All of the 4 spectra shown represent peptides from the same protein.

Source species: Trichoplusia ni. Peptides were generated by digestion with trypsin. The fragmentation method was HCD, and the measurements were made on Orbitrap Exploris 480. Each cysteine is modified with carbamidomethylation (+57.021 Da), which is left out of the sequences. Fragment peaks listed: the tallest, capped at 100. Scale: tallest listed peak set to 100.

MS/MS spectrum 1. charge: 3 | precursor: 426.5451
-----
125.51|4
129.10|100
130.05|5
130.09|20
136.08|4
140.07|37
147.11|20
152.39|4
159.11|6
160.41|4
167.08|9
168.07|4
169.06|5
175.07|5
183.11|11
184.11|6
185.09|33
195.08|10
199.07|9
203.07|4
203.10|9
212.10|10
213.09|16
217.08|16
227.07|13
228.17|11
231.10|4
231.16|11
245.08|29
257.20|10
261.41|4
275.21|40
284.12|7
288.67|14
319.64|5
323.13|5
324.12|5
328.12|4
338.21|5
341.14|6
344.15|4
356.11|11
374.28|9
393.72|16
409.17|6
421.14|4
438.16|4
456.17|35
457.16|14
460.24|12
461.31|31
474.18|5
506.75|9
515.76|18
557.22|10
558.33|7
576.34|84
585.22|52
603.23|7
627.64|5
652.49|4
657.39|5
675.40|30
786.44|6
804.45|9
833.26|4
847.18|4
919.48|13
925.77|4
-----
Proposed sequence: QTEDEVDSVKK 99%
Ion assignments:
- y1-18, 129.10
- y5, 576.34
- b5-18, 585.22
- y2, 275.21
- b4-18, 456.17
- y4, 461.31
- y6, 675.40
- int ED, 245.08
- y1, 147.11
- y1-17, 130.09
- y9-18^2+, 515.76
- b2-17, 213.09
- int ED-28, 217.08
- y7-18^2+, 393.72
- y5^2+, 288.67
- b4-17, 457.16
- int ED-18, 227.07
- y8, 919.48
- y8^2+, 460.24
- int VK, 228.17
- y4^2+, 231.16
- y2-18, 257.20
- b2-18, 212.10
- y3, 374.28
- int TE-28, 203.10
- y7, 804.45
- b5, 603.23
- y5-18, 558.33
- b3-18, 341.14
- y7-18, 786.44
- y6^2+, 338.21
- b4, 474.18
- y6-18, 657.39
- int DS-28, 175.07
- int DS, 203.07
- int DEV, 344.15
- int TE, 231.10

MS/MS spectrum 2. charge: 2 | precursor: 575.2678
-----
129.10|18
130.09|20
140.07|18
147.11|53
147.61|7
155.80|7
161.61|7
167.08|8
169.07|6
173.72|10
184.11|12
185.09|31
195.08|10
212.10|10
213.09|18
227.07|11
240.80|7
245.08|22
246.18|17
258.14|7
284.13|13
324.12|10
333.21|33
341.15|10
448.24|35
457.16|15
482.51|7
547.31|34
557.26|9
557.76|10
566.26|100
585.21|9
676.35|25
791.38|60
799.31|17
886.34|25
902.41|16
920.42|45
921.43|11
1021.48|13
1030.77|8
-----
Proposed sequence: QTEDEVDSVK 99%
Ion assignments:
- precursor-18^2+, 566.26
- y7, 791.38
- y1, 147.11
- y8, 920.42
- y4, 448.24
- y5, 547.31
- y3, 333.21
- b8-18, 886.34
- y6, 676.35
- int ED, 245.08
- y1-17, 130.09
- b2-17, 213.09
- y1-18, 129.10
- y2, 246.18
- b7-18, 799.31
- y8-18, 902.41
- b4-17, 457.16
- y9, 1021.48
- int ED-18, 227.07
- b3-18, 341.15
- b2-18, 212.10
- b5-18, 585.21

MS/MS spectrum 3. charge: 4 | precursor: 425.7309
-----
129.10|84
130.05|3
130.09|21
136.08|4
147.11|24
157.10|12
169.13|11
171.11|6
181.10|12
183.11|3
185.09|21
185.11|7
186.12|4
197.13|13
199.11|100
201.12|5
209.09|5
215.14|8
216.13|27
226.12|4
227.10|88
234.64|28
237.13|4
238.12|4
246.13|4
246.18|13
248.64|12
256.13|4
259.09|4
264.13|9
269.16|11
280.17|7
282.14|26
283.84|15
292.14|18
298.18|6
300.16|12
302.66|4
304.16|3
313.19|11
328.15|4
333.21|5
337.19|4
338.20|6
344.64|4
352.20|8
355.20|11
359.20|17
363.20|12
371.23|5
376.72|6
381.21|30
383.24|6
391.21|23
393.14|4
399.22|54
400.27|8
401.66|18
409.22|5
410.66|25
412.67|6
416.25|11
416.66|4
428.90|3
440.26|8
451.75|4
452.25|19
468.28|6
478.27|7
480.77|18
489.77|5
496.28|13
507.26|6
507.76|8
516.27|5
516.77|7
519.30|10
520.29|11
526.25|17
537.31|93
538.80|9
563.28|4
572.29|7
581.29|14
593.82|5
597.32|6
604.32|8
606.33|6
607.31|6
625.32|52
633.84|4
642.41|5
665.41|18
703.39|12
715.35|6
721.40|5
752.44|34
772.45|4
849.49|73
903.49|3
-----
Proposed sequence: VPTTPEPEPSKPGHVK 95%
Ion assignments:
- int PT, 199.11
- y5, 537.31
- int PE, 227.10
- y1-18, 129.10
- y8, 849.49
- b4, 399.22
- b6, 625.32
- y7, 752.44
- b4-18, 381.21
- int SK, 216.13
- int PTT-18, 282.14
- y1, 147.11
- int PGHV, 391.21
- y1-17, 130.09
- int PS, 185.09
- y6, 665.41
- int PGH, 292.14
- y9-18^2+, 480.77
- y10^3+, 359.20
- int PTTPE, 526.25
- y8^3+, 283.84
- b5, 496.28
- y2, 246.18
- b2, 197.13
- int PTT, 300.16
- int PT-18, 181.10
- int PS-28, 157.10
- int PSK, 313.19
- y8-18^2+, 416.25
- y5-17, 520.29
- y5^2+, 269.16
- a2, 169.13
- int PSKPGH, 604.32
- y4, 440.26
- b3-18, 280.17
- b5-18, 478.27
- b3, 298.18
- int PT-28, 171.11
- b6-18, 607.31
- y3, 383.24
- a6, 597.32
- y7^2+, 376.72
- a5, 468.28
- a4, 371.23
- int PE-18, 209.09
- y11-18^2+, 593.82
- y6^2+, 333.21
- y9^2+, 489.77
- int TPE, 328.15
- int HV, 237.13

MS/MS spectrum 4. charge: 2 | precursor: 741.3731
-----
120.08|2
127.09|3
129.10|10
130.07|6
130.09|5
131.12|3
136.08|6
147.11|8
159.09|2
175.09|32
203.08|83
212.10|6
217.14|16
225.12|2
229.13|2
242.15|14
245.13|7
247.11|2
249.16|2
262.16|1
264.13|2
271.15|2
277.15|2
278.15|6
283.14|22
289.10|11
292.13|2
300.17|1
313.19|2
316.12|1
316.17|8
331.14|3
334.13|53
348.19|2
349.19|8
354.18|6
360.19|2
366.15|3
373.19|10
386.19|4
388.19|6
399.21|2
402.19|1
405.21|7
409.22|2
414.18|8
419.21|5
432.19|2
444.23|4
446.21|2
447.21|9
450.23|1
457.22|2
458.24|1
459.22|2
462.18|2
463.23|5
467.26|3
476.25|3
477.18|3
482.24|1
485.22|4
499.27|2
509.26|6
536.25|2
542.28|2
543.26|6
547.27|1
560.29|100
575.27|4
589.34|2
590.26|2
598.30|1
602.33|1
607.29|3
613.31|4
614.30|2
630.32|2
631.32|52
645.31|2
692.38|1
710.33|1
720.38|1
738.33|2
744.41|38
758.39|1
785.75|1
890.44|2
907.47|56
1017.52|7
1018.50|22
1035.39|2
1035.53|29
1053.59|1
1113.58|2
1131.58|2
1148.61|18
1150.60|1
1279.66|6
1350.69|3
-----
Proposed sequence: MAMLQYLAPNAMK 99%
Ion assignments:
- y5, 560.29
- b2, 203.08
- y8, 907.47
- b3, 334.13
- y6, 631.32
- y7, 744.41
- a2, 175.09
- y9, 1035.53
- y9-17, 1018.50
- int APN, 283.14
- y10, 1148.61
- int ML-28, 217.14
- int LQ, 242.15
- int MLQ, 373.19
- y1-18, 129.10
- b4, 447.21
- int PNAM, 414.18
- y6^2+, 316.17
- y1, 147.11
- y3, 349.19
- int LQY, 405.21
- int ML, 245.13
- y2, 278.15
- y5-17, 543.26
- int APNA, 354.18
- int PN, 212.10
- y11, 1279.66
- immonium Y, 136.08
- y1-17, 130.09
- a4, 419.21
- y4, 463.23
- int AMLQ, 444.23
- b5, 575.27
- int QYLA, 476.25
- y12, 1350.69
- int YLA, 348.19
- int QY-28, 264.13
- int QY, 292.13
- int YL-28, 249.16
- y6-17, 614.30
- b6, 738.33
- y4-17, 446.21
- int YL, 277.15
- int MLQY, 536.25
- y10-17, 1131.58
- y8-17, 890.44
- b3-18, 316.12
- a5, 547.27

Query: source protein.
Zinc finger CCHC domain-containing protein 8 homolog (LOC113491755, A0A7E5V8V2).

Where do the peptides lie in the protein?
QTEDEVDSVK (102-111), QTEDEVDSVKK (102-112), MAMLQYLAPNAMK (419-431), VPTTPEPEPSKPGHVK (646-661).

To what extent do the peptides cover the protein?
The coverage comes to 40 of 725 residues, or 6%.